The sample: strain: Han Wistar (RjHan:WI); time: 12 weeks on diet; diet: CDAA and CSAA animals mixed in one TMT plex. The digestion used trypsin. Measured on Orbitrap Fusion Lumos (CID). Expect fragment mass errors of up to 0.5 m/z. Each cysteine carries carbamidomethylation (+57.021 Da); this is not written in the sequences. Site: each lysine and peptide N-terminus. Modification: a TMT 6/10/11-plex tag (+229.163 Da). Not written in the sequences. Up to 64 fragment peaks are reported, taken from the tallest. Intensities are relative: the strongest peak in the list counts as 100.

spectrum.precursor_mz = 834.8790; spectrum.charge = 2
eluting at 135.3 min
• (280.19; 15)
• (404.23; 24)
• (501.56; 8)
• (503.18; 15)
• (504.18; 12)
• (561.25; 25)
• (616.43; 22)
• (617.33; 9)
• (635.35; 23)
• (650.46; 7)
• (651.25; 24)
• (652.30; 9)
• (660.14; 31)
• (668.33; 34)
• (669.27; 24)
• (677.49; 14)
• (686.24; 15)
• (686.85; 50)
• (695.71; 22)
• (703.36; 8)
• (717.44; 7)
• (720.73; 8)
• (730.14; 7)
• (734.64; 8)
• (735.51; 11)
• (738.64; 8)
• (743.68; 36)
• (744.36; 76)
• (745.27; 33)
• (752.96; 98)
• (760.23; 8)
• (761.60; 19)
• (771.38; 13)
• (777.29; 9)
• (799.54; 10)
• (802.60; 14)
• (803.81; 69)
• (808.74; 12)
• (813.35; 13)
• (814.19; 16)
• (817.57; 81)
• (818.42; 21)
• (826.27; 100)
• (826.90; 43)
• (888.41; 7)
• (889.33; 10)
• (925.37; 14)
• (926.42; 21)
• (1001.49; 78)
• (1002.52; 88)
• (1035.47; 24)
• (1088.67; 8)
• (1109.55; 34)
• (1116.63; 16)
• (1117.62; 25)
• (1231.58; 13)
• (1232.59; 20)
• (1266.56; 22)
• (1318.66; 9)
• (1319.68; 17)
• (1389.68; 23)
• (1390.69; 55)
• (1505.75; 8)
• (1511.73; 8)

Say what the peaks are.
280.19 -> y2, 668.33 -> y6, 925.37 -> y9, 404.23 -> b2, 616.43 -> b4, 744.36 -> b5, 888.41 -> b7, 1001.49 -> b8, 1116.63 -> b9, 1231.58 -> b10, 1318.66 -> b11, 1389.68 -> b12, 651.25 -> y6-NH3, 1035.47 -> y10-H2O, 813.35 -> b6-H2O, 1088.67 -> a9, 826.27 -> p-H2O^2, 617.33 -> b4+i, 652.30 -> y6-NH3+i, 745.27 -> b5+i

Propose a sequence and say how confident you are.
SSPDQSGIDDSANF
Probability correct: 99%

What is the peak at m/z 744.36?
The ion b5 accounts for m/z 744.36: the first 5 residues (SSPDQ), charge 1+.

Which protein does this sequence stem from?
Guanylate-binding protein 2 (Gbp2, Q63663), residues 156 to 169.